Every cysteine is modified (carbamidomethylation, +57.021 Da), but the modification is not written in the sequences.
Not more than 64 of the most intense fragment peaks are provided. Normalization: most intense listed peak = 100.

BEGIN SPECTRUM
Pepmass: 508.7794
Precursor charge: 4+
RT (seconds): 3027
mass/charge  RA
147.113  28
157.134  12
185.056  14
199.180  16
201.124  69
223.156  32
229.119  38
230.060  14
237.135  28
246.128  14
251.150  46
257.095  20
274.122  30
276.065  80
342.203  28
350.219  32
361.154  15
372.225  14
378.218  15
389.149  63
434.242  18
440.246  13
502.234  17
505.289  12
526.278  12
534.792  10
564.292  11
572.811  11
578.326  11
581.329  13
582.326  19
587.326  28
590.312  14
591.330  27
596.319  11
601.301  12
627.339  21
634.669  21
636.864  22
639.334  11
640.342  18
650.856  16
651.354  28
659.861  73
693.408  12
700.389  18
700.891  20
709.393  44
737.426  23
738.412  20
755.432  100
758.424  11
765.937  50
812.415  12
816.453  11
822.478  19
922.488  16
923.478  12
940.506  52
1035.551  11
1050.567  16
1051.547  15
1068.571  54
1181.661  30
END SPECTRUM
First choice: LCDIIVHIQGQPFRAHK 0.99
Precursor mass error: +2.4 ppm | Explained intensity: 70% | From protein: Zinc finger and BTB domain-containing protein 34 (ZBTB34, Q8NCN2) | Residues: 31-47 | Species: Homo sapiens | Residues the ladder does not order: G10-Q11, P12-H16
Fragment ions:
147.113  y1 +K
755.432  y6
378.218  y6++
940.506  y8 +GQ
1068.571  y9 +Q
534.792  y9++
1181.661  y10 +I
591.330  y10++
659.861  y11++ +H
440.246  y11+++
709.393  y12++ +V
765.937  y13++ +I
822.478  y14++ +I
640.342  y16+++ +CD
274.122  b2 +LC
389.149  b3 +D
502.234  b4 +I
639.334  b11++
738.412  y6-NH3
923.478  y8-NH3
1051.547  y9-NH3
526.278  y9-NH3++
651.354  y11-NH3++
246.128  a2
361.154  a3
201.124  internal DI-CO
223.156  internal HI-CO
229.119  internal DI
237.135  internal VH
251.150  internal HI
276.065  internal CD
342.203  internal DII
350.219  internal IVH

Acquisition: Source organism: Homo sapiens. Conditions of this sample: strain: U2OS; treatment: untreated; time: 0 h; extract: His10-SUMO-2 conjugate purification (denaturing). The protease used was trypsin. Fragmentation mode: HCD.